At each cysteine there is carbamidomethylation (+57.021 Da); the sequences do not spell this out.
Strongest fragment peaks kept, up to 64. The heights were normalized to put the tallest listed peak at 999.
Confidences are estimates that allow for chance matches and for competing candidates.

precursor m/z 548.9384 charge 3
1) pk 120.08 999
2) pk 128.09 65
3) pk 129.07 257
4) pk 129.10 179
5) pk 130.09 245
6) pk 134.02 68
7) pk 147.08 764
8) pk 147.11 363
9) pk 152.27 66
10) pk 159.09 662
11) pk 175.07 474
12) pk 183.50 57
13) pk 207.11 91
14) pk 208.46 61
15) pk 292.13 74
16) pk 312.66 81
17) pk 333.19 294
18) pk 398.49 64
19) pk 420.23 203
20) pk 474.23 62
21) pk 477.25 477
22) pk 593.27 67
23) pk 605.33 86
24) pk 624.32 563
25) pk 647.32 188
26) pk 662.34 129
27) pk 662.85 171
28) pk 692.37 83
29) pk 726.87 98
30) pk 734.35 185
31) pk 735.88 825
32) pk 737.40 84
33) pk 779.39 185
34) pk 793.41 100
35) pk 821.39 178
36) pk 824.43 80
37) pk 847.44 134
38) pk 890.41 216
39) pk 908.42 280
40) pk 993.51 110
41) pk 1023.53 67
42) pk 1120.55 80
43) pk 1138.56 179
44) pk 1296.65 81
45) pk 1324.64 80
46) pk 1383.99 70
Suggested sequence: SSFDRLDSLFGSWK 0.99
Mods: none
Elemental formula: C75H109N19O23
Calculated mass: 1643.7944 Da
Mass error: -0.6 ppm
Explained intensity: 78%
Bonds covered: 11 of 13
Protein match: 60S ribosomal protein L4 (LOC113508986, A0A7E5X5U8)
Protein positions: 258-271
Taxon: Trichoplusia ni
Measured neutral mass: 1643.793 Da
What each peak is: 120.08 -> Imm-F, 129.10 -> y1-H2O+, 130.09 -> y1-NH3+, 147.08 -> a2+, 147.11 -> y1+, 159.09 -> Imm-W, 175.07 -> b2+, 292.13 -> internal FGS, 312.66 -> y5++, 333.19 -> y2+, 420.23 -> y3+, 477.25 -> y4+, 593.27 -> b5+, 624.32 -> y5+, 662.34 -> y11++, 662.85 -> y11++ M+1, 726.87 -> y12-H2O++, 735.88 -> y12++, 737.40 -> y6+, 779.39 -> y13++, 821.39 -> b7+, 824.43 -> y7+, 890.41 -> b8-H2O+, 908.42 -> b8+

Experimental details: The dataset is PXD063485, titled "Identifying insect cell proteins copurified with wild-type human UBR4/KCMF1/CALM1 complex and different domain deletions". The sample under study is from Trichoplusia ni. Sample details: strain: High Five cells; material: purified recombinant human UBR4/KCMF1/CALM1 complex with copurified insect proteins; extract: HisTrap affinity and size-exclusion purification. Peptides were generated by digestion with trypsin. Spectra were recorded on Orbitrap Exploris 480 using HCD fragmentation.